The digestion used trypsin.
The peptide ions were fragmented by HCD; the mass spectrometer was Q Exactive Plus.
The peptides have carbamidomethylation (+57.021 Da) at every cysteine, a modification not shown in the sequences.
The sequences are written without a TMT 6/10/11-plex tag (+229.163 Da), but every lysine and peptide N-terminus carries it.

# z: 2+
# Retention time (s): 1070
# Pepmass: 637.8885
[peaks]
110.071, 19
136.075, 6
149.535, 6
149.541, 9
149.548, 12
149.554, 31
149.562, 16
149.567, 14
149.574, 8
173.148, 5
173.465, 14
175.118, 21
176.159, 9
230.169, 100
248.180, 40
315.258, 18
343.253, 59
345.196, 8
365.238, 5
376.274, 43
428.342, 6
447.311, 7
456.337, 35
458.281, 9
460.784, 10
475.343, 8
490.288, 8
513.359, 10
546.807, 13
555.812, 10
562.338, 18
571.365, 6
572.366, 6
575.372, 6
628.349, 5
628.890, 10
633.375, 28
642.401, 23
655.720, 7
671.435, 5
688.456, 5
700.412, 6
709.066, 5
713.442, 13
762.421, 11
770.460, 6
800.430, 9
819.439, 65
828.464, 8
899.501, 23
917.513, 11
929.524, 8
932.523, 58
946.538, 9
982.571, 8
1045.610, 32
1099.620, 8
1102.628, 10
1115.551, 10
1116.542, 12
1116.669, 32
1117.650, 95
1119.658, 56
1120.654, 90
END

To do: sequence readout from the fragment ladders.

The precursor ion (m/z 637.8885, charge 2+) has a neutral mass of 1273.762 Da.

We read the y series from the C-terminus, starting from water plus a proton (19.018):
y1 376.274: +357.256 = K(+229.16)
y? 562.338: +186.064 = a gap consistent with W, or A + D, or E + G
y? 633.375: +71.037 = A
y? 762.421: +129.046 = E
y? 819.439: +57.018 = G
y? 932.523: +113.084 = L/I
Interval from the last y ion to the full peptide (MH+): 342.25 = L/I with the terminal +229.16

b ions: N-terminus first, starting mass one proton (1.007):
b1 343.253: +342.246 = L/I with the terminal +229.16
b2 456.337: +113.084 = L/I
b3 513.359: +57.022 = G
b4 642.401: +129.042 = E
b5 713.442: +71.041 = A
b6 770.460: +57.018 = G
b7 899.501: +129.041 = E
MH+ minus water minus the last b ion: 357.26 = K(+229.16)

The peptide matched here is LIGEAGEK; its mass is calculated as 1273.765 Da. These steps cannot tell L from I.

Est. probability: 0.99
Identified fragments:
intact tag: 230.169
a_1: 315.258
b_1: 343.253
y_1: 376.274
a_2: 428.342
b_2: 456.337
b_3: 513.359
y_3: 562.338
y_4: 633.375
b_4: 642.401
b_5: 713.442
y_5: 762.421
b_6: 770.460
y_6: 819.439
b_7: 899.501
y_7: 932.523